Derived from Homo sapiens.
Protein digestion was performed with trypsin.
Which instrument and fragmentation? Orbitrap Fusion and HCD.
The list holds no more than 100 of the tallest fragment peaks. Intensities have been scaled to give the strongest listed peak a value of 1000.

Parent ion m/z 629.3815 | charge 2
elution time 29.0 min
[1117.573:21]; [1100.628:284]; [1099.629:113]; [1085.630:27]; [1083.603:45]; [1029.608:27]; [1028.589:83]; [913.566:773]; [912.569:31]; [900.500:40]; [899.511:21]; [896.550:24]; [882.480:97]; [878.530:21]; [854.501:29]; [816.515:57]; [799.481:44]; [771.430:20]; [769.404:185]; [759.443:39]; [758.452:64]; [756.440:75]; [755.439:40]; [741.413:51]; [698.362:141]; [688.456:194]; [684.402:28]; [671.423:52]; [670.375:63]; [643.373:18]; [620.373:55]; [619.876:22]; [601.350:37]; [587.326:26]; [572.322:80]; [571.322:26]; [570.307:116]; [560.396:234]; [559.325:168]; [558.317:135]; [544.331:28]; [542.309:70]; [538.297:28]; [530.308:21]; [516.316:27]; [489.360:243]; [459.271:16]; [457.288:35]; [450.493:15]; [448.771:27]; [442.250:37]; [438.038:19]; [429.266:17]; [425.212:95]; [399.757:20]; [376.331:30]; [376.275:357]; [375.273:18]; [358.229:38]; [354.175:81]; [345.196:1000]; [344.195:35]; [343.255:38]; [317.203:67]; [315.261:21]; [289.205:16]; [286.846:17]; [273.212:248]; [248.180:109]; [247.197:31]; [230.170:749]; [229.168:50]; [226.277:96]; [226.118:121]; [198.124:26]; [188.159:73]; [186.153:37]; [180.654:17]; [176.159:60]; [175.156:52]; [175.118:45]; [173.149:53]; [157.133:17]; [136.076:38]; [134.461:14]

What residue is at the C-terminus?
The residue is lysine (K).

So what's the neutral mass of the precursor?
Neutral mass: 1256.748 Da; formula: (m/z − 1.00728) × 2.

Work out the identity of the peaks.
345.20 b1
913.57 y6
230.17 tag ion
376.28 y1
489.36 y2
560.40 y3
688.46 y4
769.40 b5
698.36 b4
226.12 PQ internal
570.31 b3
882.48 b6
425.21 PQQA internal
354.18 PQQ internal
542.31 a3
317.20 a1
670.38 a4
816.52 y5
620.37 precursor-H2O(2+)
671.42 y4-NH3
741.41 a5
799.48 y5-NH3
442.25 b2
457.29 y6(2+)
538.30 PQQAL internal
448.77 y6-NH3(2+)
198.12 PQ-CO internal

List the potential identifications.
[TMT6plex]-DPQQALK[TMT6plex] [high, 99%]

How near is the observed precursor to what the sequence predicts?
The computed m/z is 629.3820; the error is therefore -0.8 ppm.

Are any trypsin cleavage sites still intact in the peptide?
Missed cleavages: none.